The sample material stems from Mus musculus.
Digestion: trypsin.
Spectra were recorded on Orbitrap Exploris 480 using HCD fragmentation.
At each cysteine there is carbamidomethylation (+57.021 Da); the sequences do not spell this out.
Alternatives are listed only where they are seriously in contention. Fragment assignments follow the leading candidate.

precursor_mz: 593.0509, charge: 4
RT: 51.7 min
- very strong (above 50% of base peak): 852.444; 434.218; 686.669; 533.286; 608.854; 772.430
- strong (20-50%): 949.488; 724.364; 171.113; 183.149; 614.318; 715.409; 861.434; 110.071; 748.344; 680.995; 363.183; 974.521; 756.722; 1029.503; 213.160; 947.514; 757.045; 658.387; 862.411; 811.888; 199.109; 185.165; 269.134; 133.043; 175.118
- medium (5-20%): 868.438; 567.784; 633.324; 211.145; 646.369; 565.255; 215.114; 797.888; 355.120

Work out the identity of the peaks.
| m/z | ion |
|---|---|
| 175.118 | y1 +R |
| 363.183 | y3 +MG |
| 434.218 | y4 +A |
| 533.286 | y5 +V |
| 646.369 | y6 +L |
| 947.514 | y9 +GPF |
| 608.854 | y11++ +IR |
| 658.387 | y12++ +V |
| 715.409 | y13++ +N |
| 772.430 | y14++ +N |
| 852.444 | y15++ +C |
| 614.318 | y16+++ +H |
| 949.488 | y17++ +G |
| 633.324 | y17+++ |
| 1029.503 | y18++ +C |
| 686.669 | y18+++ |
| 724.364 | y19+++ +L |
| 756.722 | y20+++ +P |
| 567.784 | y20++++ |
| 199.109 | b2 +TP |
| 862.411 | b15++ |
| 215.114 | y2-NH3 |
| 171.113 | a2 |
| 183.149 | int PL-CO |
| 185.165 | int VI-CO |
| 211.145 | int PL |
| 213.160 | int VI |
| 355.120 | int CGH |
| 565.255 | int PLCGH |
| 110.071 | imm. H |
| 133.043 | imm. C(cam) |

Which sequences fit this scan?
TPLCGHCNNVIRGPFLVAMGR, 99%